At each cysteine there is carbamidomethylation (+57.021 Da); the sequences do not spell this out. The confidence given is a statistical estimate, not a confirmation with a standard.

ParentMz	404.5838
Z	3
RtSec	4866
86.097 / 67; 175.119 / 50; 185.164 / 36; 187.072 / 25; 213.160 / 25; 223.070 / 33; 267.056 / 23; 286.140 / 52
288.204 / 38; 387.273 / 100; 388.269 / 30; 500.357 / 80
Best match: VGEVLDVLVLR
Estimated probability: 99%
Elemental formula: C55H98N14O16; Monoisotopic mass: 1210.7285 Da; Precursor error: +0.9 ppm; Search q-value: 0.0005; Taxon: Streptococcus pneumoniae; Measured neutral mass: 1210.730 Da; Residues whose order the peaks leave open: V1-E3, V4-V7
Peak assignments: 86.097: imm(L/I) | 175.119: y1 | 185.164: int(VL-CO) | 187.072: int(GE) | 213.160: int(VL) | 286.140: b3 | 288.204: y2 | 387.273: y3 | 500.357: y4

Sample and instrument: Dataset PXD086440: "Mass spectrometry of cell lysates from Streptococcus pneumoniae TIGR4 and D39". Species in the dataset: Streptococcus pneumoniae TIGR4 and Streptococcus pneumoniae D39. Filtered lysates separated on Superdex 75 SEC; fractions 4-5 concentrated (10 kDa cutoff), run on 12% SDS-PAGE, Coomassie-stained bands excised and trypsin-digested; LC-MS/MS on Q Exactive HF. Recorded for this sample: strain: TIGR4; genotype: wild type; material: cell lysate; extract: size-exclusion fractions 4-5, >10 kDa, SDS-PAGE band. Digestion enzyme: trypsin. Instrument | Q Exactive HF.